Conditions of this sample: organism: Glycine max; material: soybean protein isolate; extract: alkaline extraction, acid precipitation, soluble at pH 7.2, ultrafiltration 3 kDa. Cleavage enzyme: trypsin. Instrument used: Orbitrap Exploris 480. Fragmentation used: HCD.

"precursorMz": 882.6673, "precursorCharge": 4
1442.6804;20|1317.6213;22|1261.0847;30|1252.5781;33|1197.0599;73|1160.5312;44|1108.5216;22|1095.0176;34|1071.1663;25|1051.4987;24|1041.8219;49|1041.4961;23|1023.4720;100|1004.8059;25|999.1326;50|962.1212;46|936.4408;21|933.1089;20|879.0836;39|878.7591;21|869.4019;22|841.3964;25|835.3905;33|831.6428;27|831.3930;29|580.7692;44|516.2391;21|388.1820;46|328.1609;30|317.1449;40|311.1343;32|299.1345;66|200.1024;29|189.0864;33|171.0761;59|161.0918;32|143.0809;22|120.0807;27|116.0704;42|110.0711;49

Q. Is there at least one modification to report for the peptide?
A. No, none to report.

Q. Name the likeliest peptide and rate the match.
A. STQAQQSYLQGFSHNILETSFHSEFEEINR (very high, 99%)

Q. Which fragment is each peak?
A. 936.4408 [y7], 1023.4720 [y8], 1160.5312 [y9], 580.7692 [y9 2+], 869.4019 [y14 2+], 1051.4987 [y17 2+], 1095.0176 [y18 2+], 1197.0599 [y20 2+], 1261.0847 [y21 2+], 1317.6213 [y22 2+], 878.7591 [y22 3+], 933.1089 [y23 3+], 1442.6804 [y24 2+], 962.1212 [y24 3+], 1004.8059 [y25 3+], 1071.1663 [y27 3+], 189.0864 [b2], 317.1449 [b3], 388.1820 [b4], 516.2391 [b5], 1252.5781 [y21-NH3 2+], 171.0761 [b2-H2O], 299.1345 [b3-H2O], 161.0918 [a2], 200.1024 [int QA], 328.1609 [int QAQ], 110.0711 [imm(H)], 120.0807 [imm(F)]